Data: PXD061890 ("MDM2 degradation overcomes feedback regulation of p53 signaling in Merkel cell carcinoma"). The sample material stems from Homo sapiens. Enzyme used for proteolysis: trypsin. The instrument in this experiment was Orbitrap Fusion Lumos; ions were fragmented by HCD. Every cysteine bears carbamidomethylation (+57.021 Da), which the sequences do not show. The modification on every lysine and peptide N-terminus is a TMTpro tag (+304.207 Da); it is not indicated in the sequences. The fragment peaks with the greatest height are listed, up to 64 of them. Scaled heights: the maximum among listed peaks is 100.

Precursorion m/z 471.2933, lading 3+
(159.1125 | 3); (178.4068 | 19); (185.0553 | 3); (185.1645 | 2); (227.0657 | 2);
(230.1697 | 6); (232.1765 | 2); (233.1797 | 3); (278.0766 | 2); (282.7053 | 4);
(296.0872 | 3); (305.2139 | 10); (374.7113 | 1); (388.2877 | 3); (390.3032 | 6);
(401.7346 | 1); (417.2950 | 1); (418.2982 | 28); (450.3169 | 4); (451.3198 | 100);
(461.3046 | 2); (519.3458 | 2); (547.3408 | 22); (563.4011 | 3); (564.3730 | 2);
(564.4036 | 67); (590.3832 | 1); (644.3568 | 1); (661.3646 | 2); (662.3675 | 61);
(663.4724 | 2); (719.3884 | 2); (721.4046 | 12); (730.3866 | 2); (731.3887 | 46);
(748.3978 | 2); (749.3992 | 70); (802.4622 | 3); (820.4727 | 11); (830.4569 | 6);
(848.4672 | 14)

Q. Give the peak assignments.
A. y1 +K (451.3198); y2 +L (564.4036); y2²⁺ (282.7053); y3 +V (663.4724); b1 +L (418.2982); b2 +E (547.3408); b3 +D (662.3675); b4 +S (749.3992); b5 +V (848.4672); b3-H2O (644.3568); b4-H2O (731.3887); b5-H2O (830.4569); a1 (390.3032); a2 (519.3458); a4 (721.4046); a5 (820.4727); intact tag (305.2139)

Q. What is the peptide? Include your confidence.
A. LEDSVLK (99%)

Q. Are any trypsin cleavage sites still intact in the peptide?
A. None present.

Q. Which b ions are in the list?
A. b1, b2, b3, b4 and b5.